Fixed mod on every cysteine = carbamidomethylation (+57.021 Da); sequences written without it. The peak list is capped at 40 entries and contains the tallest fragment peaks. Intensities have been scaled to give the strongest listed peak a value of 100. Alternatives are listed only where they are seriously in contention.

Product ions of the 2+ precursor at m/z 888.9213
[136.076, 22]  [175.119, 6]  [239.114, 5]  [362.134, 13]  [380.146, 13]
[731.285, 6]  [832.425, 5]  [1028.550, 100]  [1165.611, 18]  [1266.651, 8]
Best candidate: DTYMTHPVSNQLSQR [fairly confident, 90%]
Mods: none
Molecular formula: C74H117N23O26S
Theoretical neutral mass: 1775.8261 Da
Mass error: +1.1 ppm
Intensity explained: 100%
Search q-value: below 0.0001
Assigned peaks: 175.12 (y1) | 832.43 (y7) | 1028.55 (y9) | 1165.61 (y10) | 1266.65 (y11) | 380.15 (b3) | 362.13 (b3-H2O) | 731.29 (b6-H2O) | 239.11 (internal-TH) | 136.08 (Y immonium)

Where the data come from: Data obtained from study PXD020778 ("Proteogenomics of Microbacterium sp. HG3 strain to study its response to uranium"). The sample was taken from Microbacterium sp. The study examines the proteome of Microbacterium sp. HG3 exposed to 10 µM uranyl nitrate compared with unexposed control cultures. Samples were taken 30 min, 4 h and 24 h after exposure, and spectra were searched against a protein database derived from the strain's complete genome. The sample: strain: HG3. Cleavage enzyme: trypsin. The data come from Q Exactive HF.